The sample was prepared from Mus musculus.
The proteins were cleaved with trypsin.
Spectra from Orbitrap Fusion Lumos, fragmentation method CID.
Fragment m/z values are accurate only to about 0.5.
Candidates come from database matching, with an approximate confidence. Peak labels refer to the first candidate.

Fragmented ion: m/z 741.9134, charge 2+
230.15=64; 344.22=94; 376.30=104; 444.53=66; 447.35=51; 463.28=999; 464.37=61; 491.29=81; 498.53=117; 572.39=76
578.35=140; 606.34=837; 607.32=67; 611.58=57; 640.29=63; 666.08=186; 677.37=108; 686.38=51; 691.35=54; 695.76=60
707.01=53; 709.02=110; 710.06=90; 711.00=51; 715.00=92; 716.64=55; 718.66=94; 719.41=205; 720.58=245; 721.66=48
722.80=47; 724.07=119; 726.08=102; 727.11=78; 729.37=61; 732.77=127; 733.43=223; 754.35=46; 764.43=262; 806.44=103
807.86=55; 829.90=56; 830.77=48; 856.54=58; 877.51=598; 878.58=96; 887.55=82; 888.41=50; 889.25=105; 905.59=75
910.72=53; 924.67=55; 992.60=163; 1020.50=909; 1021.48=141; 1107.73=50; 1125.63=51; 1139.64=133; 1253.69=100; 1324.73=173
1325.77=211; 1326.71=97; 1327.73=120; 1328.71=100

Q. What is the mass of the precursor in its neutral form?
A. In daltons, 1481.812, from (m/z − 1.00728) × 2.

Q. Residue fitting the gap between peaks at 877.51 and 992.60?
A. The gap is 115.09, which matches aspartate (D), residue mass 115.03.

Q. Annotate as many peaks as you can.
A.
376.30 y1
677.37 y4
764.43 y5
877.51 y6
992.60 y7
1139.64 y8
344.22 b1
491.29 b2
606.34 b3
719.41 b4
806.44 b5
905.59 b6
1020.50 b7
1107.73 b8
887.55 b6-H2O
691.35 a4
463.28 y2 or a2
578.35 y3 or a3
732.77 precursor-H2O(2+)
607.32 b3 M+1
878.58 y6 M+1
1021.48 b7 M+1

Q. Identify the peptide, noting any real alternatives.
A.
- (tmt)-NFDISVDSK(tmt)	0.99

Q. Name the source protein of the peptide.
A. Prominin 1 (Prom1, G5E8G5), residues 84 to 92.

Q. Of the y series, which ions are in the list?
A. y1, y4, y5, y6, y7 and y8.